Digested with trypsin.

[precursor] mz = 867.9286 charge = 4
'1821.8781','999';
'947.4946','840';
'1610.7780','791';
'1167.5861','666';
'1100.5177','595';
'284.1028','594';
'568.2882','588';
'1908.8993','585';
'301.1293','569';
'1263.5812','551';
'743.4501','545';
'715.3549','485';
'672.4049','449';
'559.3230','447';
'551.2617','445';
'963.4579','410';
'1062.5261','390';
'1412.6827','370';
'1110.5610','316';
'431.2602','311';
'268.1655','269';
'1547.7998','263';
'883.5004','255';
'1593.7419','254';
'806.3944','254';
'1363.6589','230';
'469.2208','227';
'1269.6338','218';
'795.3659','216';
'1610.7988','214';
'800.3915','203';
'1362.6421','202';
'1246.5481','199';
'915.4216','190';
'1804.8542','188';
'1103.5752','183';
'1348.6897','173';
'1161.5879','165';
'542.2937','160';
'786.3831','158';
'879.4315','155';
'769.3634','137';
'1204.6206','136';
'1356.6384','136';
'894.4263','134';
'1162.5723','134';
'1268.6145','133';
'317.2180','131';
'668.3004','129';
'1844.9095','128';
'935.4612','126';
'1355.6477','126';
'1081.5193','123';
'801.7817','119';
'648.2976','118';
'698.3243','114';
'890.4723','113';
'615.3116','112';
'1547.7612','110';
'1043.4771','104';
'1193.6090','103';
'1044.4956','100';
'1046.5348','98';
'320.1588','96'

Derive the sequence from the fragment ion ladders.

Neutral precursor mass: 3467.685 Da, from m/z 867.9286 at charge 4+.

y series, C-terminal end first, starting from the mass of water plus a proton (19.018):
y(n) 317.2180: +298.2002 = an unresolved gap
y(n) 431.2602: +114.0422 = N
y(n) 559.3230: +128.0628 = Q
y(n) 672.4049: +113.0819 = L/I
y(n) 743.4501: +71.0452 = A
y(n) 890.4723: +147.0222 = M(+15.99)
y(n) 947.4946: +57.0223 = G
y(n) 1110.5610: +163.0664 = Y
y(n) 1167.5861: +57.0251 = G
y(n) 1268.6145: +101.0284 = T
y(n) 1355.6477: +87.0332 = S
y(n) 1412.6827: +57.0350 = G
y(n) 1610.7780: +198.0953 = possibly P + T
y(n) 1821.8781: +211.1001 = possibly N + P
y(n) 1908.8993: +87.0212 = S
From the last y ion to the whole peptide (MH+): 1559.79 = an unresolved gap

b-ion series, N-terminus onward, starting at 1.007 (a proton):
b2 301.1293: +300.1220 = possibly H + Y, or N + W
b4 469.2208: +168.0915 = possibly A + P
b5 568.2882: +99.0674 = V
b6 715.3549: +147.0667 = F
b7 786.3831: +71.0282 = A
b8 915.4216: +129.0385 = E
b9 1043.4771: +128.0555 = Q
b10 1100.5177: +57.0406 = G
b11 1263.5812: +163.0635 = Y
b12 1362.6421: +99.0609 = V

The complement of y 1908.8993 lies 198.16 from b 1362.6421: an unresolved gap

So far the sequence reads {300.1220}{168.0915}VFAEQGYV{198.16}S{211.1001}{198.0953}GSTGYGM[+15.9949]ALQN{298.2002}, with masses in place of the unread parts. Any L could be I.

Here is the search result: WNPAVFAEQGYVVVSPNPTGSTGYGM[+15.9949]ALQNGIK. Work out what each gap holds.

300.1220 = WN (calculated 300.122)
168.0915 = PA (calculated 168.090)
198.16 = VV (calculated 198.137)
211.1001 = PN (calculated 211.096)
198.0953 = PT (calculated 198.100)
298.2002 = GIK (calculated 298.200)
Whole peptide: calculated 3467.682 Da, measured 3467.685.

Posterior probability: 0.99
Matched peaks:
1821.8781 y18
947.4946 y9
1610.7780 y16
1167.5861 y11
1100.5177 b10
284.1028 b2-NH3
568.2882 b5
1908.8993 y19
301.1293 b2
1263.5812 b11
743.4501 y7
715.3549 b6
672.4049 y6
559.3230 y5
551.2617 b5-NH3
1412.6827 y14
1110.5610 y10
431.2602 y4
268.1655 PAV internal
883.5004 y9-CH4SO
1593.7419 y16-NH3
469.2208 b4
1362.6421 b12
1246.5481 b11-NH3
915.4216 b8
1804.8542 y18-NH3
1103.5752 y22++
1348.6897 y14-CH4SO
542.2937 y5-NH3
786.3831 b7
769.3634 b7-NH3
1268.6145 y12
317.2180 y3
1844.9095 y19-CH4SO
1355.6477 y13
698.3243 b6-NH3
890.4723 y8
615.3116 PAVFAE internal
1043.4771 b9
320.1588 GYV internal